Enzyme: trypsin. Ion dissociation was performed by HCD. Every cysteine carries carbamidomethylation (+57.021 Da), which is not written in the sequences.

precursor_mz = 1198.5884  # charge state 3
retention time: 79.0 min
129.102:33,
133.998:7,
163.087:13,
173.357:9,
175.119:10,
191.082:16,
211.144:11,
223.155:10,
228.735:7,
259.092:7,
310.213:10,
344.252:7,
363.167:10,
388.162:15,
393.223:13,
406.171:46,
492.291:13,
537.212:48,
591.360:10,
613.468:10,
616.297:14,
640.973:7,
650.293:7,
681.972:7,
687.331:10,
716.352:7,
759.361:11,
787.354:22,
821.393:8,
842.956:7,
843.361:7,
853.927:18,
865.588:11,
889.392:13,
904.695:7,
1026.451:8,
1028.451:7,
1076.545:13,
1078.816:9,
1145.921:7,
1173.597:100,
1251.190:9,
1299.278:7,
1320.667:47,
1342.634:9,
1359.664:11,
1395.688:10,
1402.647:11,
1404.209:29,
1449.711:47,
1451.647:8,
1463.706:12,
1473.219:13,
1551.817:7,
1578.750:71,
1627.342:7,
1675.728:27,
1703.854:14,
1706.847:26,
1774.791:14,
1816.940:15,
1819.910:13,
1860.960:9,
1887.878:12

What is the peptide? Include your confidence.
(+43.01)-FSQMLHPIFEEASDVIKEEFPNENQVVFAR
Posterior probability: 99%

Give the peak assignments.
163.087 a1, 175.119 y1, 191.082 b1, 211.144 internal PI, 259.092 internal EE, 388.162 b3-H2O, 393.223 y3, 406.171 b3, 492.291 y4, 537.212 b4, 591.360 y5, 616.297 internal PIFEE, 650.293 b5, 687.331 internal PIFEEA, 716.352 y12-H2O(2+), 759.361 a6, 787.354 b6, 853.927 y14(2+), 1076.545 y9, 1173.597 y10, 1320.667 y11, 1395.688 y24-NH3(2+), 1402.647 b11, 1449.711 y12, 1578.750 y13, 1675.728 b14, 1706.847 y14, 1774.791 b15, 1887.878 b16

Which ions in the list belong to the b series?
b1, b3, b4, b5, b6, b11, b14, b15 and b16.

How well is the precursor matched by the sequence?
The calculated m/z comes out at 1198.5838, for an error of +3.8 ppm.

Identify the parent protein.
Endoplasmic reticulum resident protein 44 (ERP44, Q9BS26), residues 60 to 89.